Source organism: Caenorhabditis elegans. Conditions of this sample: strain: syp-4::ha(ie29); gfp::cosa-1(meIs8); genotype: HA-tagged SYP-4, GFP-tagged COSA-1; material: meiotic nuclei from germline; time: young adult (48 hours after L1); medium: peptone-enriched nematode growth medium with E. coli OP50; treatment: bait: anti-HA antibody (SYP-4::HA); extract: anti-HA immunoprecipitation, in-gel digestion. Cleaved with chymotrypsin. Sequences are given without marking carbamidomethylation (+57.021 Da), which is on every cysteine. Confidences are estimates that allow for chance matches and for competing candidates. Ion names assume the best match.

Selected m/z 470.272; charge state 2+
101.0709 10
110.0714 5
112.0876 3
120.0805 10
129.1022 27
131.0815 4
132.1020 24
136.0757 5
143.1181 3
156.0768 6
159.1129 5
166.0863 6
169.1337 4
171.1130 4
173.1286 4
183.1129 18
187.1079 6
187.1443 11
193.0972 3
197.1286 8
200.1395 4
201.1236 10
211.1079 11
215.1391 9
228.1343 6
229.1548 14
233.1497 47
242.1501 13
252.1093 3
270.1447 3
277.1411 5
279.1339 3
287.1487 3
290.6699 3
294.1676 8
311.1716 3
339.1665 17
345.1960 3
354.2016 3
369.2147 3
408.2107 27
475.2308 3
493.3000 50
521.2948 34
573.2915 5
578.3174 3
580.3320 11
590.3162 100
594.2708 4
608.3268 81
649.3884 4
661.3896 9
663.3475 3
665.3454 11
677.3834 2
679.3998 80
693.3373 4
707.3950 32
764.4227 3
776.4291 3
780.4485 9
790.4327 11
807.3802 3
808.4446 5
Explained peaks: 132.10 y1, 233.15 y2, 294.17 b2, 408.21 b3, 521.29 b4, 608.33 b5, 707.40 b6, 354.20 b6^2, 808.44 b7, 215.14 y2-18, 277.14 b2-17, 590.32 b5-18, 345.20 b6-18^2, 790.43 b7-18, 493.30 a4, 580.33 a5, 679.40 a6, 780.45 a7, 159.11 SV-28 internal, 173.13 IS-28 internal, 183.11 IS-18 internal, 187.11 SV internal, 200.14 NI-28 internal, 201.12 IS internal, 228.13 NI internal, 252.11 HN internal, 110.07 H immonium, 112.09 R-17 immonium
Candidate sequences:
1) RHNISVTL - 99%
Mods: none; Molecular formula: C40H70N14O12; Explained intensity: 72%; Bond coverage: 6 of 7; Precursor neutral mass: 938.529 Da; Order taken from the database: R1-H2